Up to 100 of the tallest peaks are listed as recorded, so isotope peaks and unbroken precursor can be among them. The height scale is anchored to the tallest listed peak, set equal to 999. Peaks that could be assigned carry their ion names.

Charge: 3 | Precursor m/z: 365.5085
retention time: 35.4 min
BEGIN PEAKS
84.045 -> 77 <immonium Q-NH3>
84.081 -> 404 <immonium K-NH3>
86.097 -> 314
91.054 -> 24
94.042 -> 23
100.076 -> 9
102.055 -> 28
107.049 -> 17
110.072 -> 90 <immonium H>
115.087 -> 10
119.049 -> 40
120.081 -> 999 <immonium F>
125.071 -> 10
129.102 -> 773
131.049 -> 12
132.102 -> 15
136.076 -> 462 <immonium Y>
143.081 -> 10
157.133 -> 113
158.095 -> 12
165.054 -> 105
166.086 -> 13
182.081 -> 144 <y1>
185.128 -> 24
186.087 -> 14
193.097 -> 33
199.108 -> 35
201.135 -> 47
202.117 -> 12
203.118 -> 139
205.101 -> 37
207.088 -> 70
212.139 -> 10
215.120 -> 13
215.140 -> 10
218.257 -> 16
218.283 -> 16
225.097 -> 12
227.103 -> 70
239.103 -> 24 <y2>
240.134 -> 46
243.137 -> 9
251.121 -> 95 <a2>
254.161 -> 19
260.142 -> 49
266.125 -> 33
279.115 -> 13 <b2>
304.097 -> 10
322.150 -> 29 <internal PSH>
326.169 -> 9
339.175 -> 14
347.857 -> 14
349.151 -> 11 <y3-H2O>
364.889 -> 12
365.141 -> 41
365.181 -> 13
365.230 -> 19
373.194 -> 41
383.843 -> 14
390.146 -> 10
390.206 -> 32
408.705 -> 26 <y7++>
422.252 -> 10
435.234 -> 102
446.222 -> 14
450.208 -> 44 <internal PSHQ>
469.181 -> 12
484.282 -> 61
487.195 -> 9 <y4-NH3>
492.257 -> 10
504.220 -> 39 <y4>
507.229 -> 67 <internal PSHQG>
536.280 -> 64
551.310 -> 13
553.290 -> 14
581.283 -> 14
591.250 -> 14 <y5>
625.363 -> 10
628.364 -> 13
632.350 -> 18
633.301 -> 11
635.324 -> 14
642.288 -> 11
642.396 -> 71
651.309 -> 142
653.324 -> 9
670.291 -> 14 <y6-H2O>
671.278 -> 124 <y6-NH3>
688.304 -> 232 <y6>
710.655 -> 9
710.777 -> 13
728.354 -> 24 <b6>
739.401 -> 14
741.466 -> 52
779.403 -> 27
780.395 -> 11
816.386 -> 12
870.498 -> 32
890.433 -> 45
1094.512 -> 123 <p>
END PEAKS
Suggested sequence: FMKPSHQGY, 99%
Modified residues: none; Mass error: +2.0 ppm; Matched intensity: 48%; Bond coverage: 7 of 8; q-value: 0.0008; Protein match: S-adenosylmethionine decarboxylase proenzyme (AMD1, P17707); Position in protein: 117-125; Species: Homo sapiens; Precursor neutral mass: 1093.504 Da

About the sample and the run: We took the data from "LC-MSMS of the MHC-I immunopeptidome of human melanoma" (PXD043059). The sample was prepared from Homo sapiens. Experimental condition: extract: MHC class I immunoprecipitated peptides. Protease: none. Spectrometer: orbitrap.